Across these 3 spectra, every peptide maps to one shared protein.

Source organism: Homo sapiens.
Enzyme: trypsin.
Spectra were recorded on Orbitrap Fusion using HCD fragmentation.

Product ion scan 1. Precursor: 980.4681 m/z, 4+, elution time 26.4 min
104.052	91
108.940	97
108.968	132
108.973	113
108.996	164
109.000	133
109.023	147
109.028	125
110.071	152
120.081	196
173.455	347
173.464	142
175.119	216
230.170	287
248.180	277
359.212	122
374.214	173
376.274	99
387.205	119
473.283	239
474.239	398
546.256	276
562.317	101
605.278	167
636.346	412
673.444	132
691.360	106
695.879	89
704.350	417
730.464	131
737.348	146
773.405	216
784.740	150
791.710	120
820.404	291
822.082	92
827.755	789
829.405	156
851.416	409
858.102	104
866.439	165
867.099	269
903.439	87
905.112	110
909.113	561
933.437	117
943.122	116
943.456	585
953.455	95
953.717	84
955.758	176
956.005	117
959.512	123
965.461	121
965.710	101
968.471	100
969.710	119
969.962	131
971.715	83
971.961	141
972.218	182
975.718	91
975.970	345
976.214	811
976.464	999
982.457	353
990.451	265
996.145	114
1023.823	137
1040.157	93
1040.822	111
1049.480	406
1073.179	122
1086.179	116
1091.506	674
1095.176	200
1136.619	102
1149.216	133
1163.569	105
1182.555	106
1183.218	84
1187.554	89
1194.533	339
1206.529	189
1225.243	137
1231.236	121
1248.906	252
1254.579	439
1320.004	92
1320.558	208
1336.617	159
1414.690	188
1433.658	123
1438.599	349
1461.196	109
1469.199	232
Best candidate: [+229.1629]-EDMVFMPDEDERK[+229.1629]EYILNDTGC[+57.0215]HYVGAAR, high
Fragment assignments:
ion	m/z
imm M	104.052
imm H	110.071
imm F	120.081
y1	175.119
cleaved tag	230.170
b1	359.212
y4	374.214
y7++	387.205
y5	473.283
b2	474.239
y10++	546.256
b3	605.278
y6	636.346
b4	704.350
b14+++	737.348
y7	773.405
y18+++	784.740
b15+++	791.710
y19+++	827.755
b16+++	829.405
b5	851.416
b17+++	867.099
b18+++	905.112
y21+++	909.113
y8	933.437
b19+++	943.456
precursor-H2O++++	975.970
precursor-NH3++++	976.214
precursor-NH3++++ isotope	976.464
b6	982.457
y9	990.451
b21+++	996.145
b22+++	1049.480
y10	1091.506
b23+++	1095.176
y27+++	1149.216
b25+++	1182.555
y28+++	1187.554
b8	1194.533
y11	1206.529
b27+++	1225.243
b28+++	1248.906
b19++	1414.690
y13	1433.658
b10	1438.599
y23++	1469.199

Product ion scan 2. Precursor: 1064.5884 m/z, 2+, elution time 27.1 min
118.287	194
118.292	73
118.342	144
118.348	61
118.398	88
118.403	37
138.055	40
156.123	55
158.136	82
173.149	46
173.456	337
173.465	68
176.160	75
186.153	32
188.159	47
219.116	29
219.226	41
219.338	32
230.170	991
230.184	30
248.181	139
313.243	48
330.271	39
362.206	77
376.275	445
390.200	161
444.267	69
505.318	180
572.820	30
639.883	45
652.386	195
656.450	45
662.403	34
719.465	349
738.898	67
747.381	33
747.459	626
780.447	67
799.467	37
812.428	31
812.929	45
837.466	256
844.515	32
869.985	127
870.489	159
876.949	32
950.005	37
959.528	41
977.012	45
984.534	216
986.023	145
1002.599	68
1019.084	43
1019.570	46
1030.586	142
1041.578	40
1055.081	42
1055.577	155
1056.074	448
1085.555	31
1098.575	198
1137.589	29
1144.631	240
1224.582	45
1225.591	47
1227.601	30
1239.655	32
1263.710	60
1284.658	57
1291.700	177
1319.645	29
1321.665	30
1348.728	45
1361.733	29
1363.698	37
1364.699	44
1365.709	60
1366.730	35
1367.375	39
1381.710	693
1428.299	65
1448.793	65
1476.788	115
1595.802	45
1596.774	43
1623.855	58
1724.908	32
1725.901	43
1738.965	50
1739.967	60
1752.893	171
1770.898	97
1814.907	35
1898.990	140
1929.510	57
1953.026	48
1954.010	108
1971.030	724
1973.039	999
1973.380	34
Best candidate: [+229.1629]-C[+57.0215]K[+229.1629]PWNFGQFEK[+229.1629], high
Fragment assignments:
ion	m/z
cleaved tag	230.170
a1	362.206
y1	376.275
b1	390.200
y2	505.318
b5++	572.820
y3	652.386
a2	719.465
b8++	738.898
b2	747.459
y4	780.447
b9++	812.428
b9++ isotope	812.929
y5	837.466
b3	844.515
y10++	869.985
y10++ isotope	870.489
b10++	876.949
y6	984.534
a4	1002.599
b4	1030.586
precursor-H2O++	1055.577
precursor-NH3++	1056.074
y7	1098.575
b5	1144.631
a6	1263.710
y8	1284.658
b6	1291.700
b7	1348.728
y9-H2O	1363.698
y9-H2O isotope	1364.699
y9-H2O 2nd isotope	1365.709
y9	1381.710
a8	1448.793
b8	1476.788
b9	1623.855
y10	1738.965
y10 isotope	1739.967
b10	1752.893

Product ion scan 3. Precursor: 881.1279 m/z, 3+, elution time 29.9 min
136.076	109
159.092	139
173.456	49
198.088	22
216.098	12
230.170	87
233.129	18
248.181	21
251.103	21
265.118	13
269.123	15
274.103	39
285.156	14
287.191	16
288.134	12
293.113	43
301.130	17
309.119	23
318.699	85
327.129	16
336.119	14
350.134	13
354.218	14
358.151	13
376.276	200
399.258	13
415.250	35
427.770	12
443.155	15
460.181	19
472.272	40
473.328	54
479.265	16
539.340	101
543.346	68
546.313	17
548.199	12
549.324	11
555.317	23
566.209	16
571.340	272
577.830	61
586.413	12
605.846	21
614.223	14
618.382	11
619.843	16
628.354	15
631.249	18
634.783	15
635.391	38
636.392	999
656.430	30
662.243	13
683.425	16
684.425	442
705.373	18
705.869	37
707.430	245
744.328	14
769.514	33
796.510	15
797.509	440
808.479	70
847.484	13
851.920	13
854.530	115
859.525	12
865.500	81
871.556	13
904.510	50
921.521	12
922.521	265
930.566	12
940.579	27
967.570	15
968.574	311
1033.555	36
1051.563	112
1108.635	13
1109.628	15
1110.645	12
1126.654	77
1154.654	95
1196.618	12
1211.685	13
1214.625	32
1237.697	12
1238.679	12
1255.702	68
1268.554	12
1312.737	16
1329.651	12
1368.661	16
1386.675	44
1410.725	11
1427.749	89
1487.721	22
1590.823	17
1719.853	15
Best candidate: [+229.1629]-GQGVLIGNWTGDYEGGTAPYK[+229.1629], high
Fragment assignments:
ion	m/z
imm Y	136.076
imm W	159.092
internal-GGT-H2O	198.088
internal-GGT	216.098
cleaved tag	230.170
internal-YE-CO	265.118
internal-TGD	274.103
internal-QGV	285.156
b1	287.191
internal-WT	288.134
internal-YE	293.113
internal-NW	301.130
y3++	318.699
internal-GDY	336.119
internal-YEG	350.134
y4++	354.218
internal-GNW	358.151
y1	376.276
b2	415.250
internal-WTGD	460.181
b3	472.272
y2	539.340
a4	543.346
b4	571.340
y3-H2O	618.382
y3	636.392
a5	656.430
b5	684.425
y4	707.430
a6	769.514
b6	797.509
y5	808.479
y6-H2O	847.484
b7	854.530
y6	865.500
y7-H2O	904.510
y7	922.521
a8	940.579
b8	968.574
y8-H2O	1033.555
y8	1051.563
a9	1126.654
b9	1154.654
y9-H2O	1196.618
y9	1214.625
b10-H2O	1237.697
b10-NH3	1238.679
b10	1255.702
y10	1329.651
y11-H2O	1368.661
y11	1386.675
b12-NH3	1410.725
b12	1427.749
y12	1487.721
b13	1590.823
b14	1719.853

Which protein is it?
Protein-glutamine gamma-glutamyltransferase 4 (TGM4, P49221).

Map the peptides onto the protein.
EDMVFMPDEDERKEYILNDTGCHYVGAAR (144-172), CKPWNFGQFEK (176-186), GQGVLIGNWTGDYEGGTAPYK (225-245).

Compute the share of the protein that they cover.
Of the 684 residues in the protein, the peptides cover 61, or 9%.